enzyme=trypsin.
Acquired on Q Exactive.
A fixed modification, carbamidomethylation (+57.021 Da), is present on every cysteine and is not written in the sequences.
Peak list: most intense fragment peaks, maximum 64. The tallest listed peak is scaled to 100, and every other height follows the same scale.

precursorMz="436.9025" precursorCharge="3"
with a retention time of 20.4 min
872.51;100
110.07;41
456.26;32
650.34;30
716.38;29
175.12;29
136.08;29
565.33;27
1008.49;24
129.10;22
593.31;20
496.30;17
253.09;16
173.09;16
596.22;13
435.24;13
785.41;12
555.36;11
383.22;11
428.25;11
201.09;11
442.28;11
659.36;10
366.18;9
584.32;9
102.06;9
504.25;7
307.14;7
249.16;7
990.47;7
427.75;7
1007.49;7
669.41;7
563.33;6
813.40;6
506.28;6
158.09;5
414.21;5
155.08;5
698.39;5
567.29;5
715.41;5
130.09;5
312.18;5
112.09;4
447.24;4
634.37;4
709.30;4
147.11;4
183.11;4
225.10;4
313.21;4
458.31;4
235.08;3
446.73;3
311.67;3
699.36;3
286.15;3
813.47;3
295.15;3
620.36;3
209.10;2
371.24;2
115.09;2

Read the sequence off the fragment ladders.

Neutral precursor mass: 1307.686 Da, from m/z 436.9025 at charge 3+.

y series, reading in from the C-terminus, initial value water plus a proton (19.018):
y1 175.12: +156.10 = R
y2 312.18: +137.06 = H
y3 383.22: +71.04 = A
y4 496.30: +113.08 = L/I
y5 659.36: +163.06 = Y
y6 716.38: +57.02 = G
From the final y ion to the full peptide (MH+): 592.31 = an unresolved gap

b series, read from the N-terminus, beginning at a proton (1.007):
b2 286.15: +285.14 = possibly E + R, or V + W (order not shown)
b4 456.26: +170.11 = possibly A + V, or G + L/I (order not shown)
b5 593.31: +137.05 = H
b6 650.34: +57.03 = G
b7 813.40: +163.06 = Y

These steps get as far as [285.14 Da][170.11 Da]HGYLAHR, leaving the gaps open. Each L may be isoleucine.

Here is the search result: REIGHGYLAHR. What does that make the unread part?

RE accounts for the 285.14 gap (calc. 285.144).
IG accounts for the 170.11 gap (calc. 170.106).
The whole peptide comes to 1307.685 Da, against 1307.686 measured.

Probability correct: 99%
Interpreted peaks: 102.06 [E immonium]; 110.07 [H immonium]; 112.09 [R-NH3 immonium]; 136.08 [Y immonium]; 158.09 [y1-NH3]; 175.12 [y1]; 286.15 [b2]; 295.15 [y2-NH3]; 312.18 [y2]; 371.24 [a3]; 383.22 [y3]; 456.26 [b4]; 496.30 [y4]; 593.31 [b5]; 650.34 [b6]; 659.36 [y5]; 699.36 [y6-NH3]; 716.38 [y6]; 785.41 [a7]; 813.40 [b7]